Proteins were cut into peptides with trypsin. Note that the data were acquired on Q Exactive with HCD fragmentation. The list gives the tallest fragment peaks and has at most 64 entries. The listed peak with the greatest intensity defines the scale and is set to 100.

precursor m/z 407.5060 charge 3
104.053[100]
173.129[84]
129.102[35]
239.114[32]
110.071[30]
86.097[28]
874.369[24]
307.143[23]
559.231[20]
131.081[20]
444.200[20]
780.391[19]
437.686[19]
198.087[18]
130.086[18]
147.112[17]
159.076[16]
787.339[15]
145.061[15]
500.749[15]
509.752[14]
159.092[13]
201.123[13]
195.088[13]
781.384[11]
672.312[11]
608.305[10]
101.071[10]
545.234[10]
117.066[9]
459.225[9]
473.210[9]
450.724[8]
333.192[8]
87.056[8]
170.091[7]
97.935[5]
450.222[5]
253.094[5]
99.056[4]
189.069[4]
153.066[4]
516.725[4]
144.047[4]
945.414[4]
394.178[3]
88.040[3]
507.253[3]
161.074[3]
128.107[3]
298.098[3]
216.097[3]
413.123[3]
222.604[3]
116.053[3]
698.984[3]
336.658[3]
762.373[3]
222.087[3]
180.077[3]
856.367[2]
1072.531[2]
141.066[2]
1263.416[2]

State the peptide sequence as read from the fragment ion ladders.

The precursor's neutral mass is 1219.496 Da, given m/z 407.5060 and charge 3+.

Here is the y series, read from the C-terminus and starting from water plus a proton (19.018):
y1 147.112: +128.094 = K
y2 307.143: +160.031 = C(+57.02)
y3 444.200: +137.057 = H
y4 559.231: +115.031 = D
y5 672.312: +113.081 = L/I
y6 787.339: +115.027 = D
y7 874.369: +87.030 = S
y8 945.414: +71.045 = A
Last y ion to whole peptide (MH+): 275.09 = maybe M(+15.99) + Q; order not shown

Putting the steps together: <gap 275.09>ASDLDHC[+57.0215]K. This is not a full sequence. I and L are not distinguished.

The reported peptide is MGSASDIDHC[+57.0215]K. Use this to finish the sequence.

Gap 275.09 -> MGS (275.094)
The peptide's calculated mass is 1219.496 Da.

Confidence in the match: very strong
Fragment annotation:
m/z 147.11: y1
m/z 307.14: y2
m/z 444.20: y3
m/z 222.60: y3^2+
m/z 559.23: y4
m/z 672.31: y5
m/z 336.66: y5^2+
m/z 787.34: y6
m/z 394.18: y6^2+
m/z 874.37: y7
m/z 437.69: y7^2+
m/z 945.41: y8
m/z 473.21: y8^2+
m/z 516.73: y9^2+
m/z 545.23: y10^2+
m/z 189.07: b2
m/z 129.10: y1-H2O
m/z 130.09: y1-NH3
m/z 856.37: y7-H2O
m/z 161.07: a2
m/z 117.07: internal GS-CO
m/z 131.08: internal SA-CO
m/z 141.07: internal SA-H2O
m/z 145.06: internal GS
m/z 159.08: internal SA
m/z 198.09: internal GSA-H2O
m/z 216.10: internal GSA
m/z 253.09: internal DH
m/z 298.10: internal HC[+57.0215]
m/z 413.12: internal DHC[+57.0215]
m/z 86.10: immonium L/I
m/z 88.04: immonium D
m/z 104.05: immonium M
m/z 110.07: immonium H